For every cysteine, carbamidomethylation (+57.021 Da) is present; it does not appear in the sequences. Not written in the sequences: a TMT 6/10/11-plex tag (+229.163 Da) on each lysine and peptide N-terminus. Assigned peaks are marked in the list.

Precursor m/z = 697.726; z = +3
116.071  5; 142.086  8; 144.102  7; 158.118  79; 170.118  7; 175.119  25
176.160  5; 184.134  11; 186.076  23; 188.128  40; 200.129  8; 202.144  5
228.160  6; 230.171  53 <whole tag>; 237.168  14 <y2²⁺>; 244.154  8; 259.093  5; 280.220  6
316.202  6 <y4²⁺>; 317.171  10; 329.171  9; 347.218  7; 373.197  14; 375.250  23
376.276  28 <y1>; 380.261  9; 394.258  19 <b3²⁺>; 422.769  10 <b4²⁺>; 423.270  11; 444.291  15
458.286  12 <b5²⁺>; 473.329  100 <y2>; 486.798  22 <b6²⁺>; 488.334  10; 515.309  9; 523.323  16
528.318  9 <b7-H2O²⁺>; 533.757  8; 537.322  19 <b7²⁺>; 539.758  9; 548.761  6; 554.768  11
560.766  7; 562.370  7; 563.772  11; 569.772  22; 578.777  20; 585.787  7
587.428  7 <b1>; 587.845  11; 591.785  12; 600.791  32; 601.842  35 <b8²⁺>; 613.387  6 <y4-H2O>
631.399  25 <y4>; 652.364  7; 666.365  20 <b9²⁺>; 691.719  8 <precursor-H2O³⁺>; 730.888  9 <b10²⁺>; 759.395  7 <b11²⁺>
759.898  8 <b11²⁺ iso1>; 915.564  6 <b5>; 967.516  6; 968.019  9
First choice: KAEGAGTEEEGTPK (confidence 0.99)
Chemical formula: C81[13C]12H154N19[15N]3O31
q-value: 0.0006
Protein's organism: Mus musculus
Precursor neutral mass: 2090.156 Da

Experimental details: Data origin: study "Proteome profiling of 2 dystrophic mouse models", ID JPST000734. Sampled organism(s): Mus musculus. Sample details: strain: C57BL/6 background; material: tibialis anterior muscle; health: mixed: healthy and Duchenne muscular dystrophy models; time: 80 weeks of age; multiplexed genotypes: wild type, mdx, mdx52 (3 mice each); fraction: IEF fraction 53. Digestion was done with trypsin. Instrument: Q Exactive, HCD.